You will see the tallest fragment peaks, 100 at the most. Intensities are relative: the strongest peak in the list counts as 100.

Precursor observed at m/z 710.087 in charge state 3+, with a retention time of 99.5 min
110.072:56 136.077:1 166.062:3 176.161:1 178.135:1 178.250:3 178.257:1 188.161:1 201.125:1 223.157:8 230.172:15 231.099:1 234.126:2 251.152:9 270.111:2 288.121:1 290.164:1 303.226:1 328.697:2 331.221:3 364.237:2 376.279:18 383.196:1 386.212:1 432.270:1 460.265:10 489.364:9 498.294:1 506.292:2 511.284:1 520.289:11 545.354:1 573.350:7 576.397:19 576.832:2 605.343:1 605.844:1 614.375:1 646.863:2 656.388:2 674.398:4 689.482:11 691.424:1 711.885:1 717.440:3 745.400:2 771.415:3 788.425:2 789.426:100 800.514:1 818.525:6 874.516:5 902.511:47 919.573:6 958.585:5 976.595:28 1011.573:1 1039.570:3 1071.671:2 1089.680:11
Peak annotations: {"b5": 789.43, "immonium H": 110.07, "b6": 902.51, "y7": 976.60, "y3": 576.40, "y1": 376.28, "tag ion": 230.17, "b7^2+": 520.29, "y4": 689.48, "y8": 1089.68, "b2": 460.27, "int(IH)": 251.15, "y2": 489.36, "int(IH-CO)": 223.16, "b3": 573.35, "y5": 818.53, "y6": 919.57, "a6": 874.52, "y7-H2O": 958.59, "b4": 674.40, "b7": 1039.57, "b1": 331.22, "b5-H2O": 771.42, "int(IHI)": 364.24, "b4-H2O": 656.39, "int(GTE-H2O)": 270.11, "b10-H2O^2+": 646.86, "b8^2+": 576.83, "y8-H2O": 1071.67, "a2": 432.27, "b9^2+ M+1": 605.84, "y5-H2O": 800.51, "a3": 545.35, "a7": 1011.57, "a1": 303.23, "b9^2+": 605.34, "b7-H2O^2+": 511.28, "int(TE)": 231.10, "int(LS)": 201.13, "int(GTE)": 288.12}
What it could be:
  (+229.16)-TELTDIHIGTELSLK(+229.16) (confidence 99%)
Mods: a TMT 6/10/11-plex tag on the N-terminus and a TMT 6/10/11-plex tag on K15; Formula: C89[13C]8H164N20[15N]2O30; Calculated monoisotopic mass: 2127.2193 Da; Explained intensity: 92%; Bonds covered: 14 of 14; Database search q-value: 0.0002; Protein: Uncharacterized protein (Dhaf_2679, B8FW93); Position in protein: 252-266; Organism: Desulfitobacterium hafniense; Observed mass: 2127.239 Da

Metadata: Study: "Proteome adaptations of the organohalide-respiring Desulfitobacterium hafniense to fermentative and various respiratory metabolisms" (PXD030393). Species sampled: Desulfitobacterium hafniense DCB-2. Sample conditions: strain: DCB-2; material: cells; extract: OFF-Gel peptide fraction; fraction: 02. Digestion of the proteins employed trypsin. Instrument: Orbitrap Fusion Lumos (fragmentation by HCD).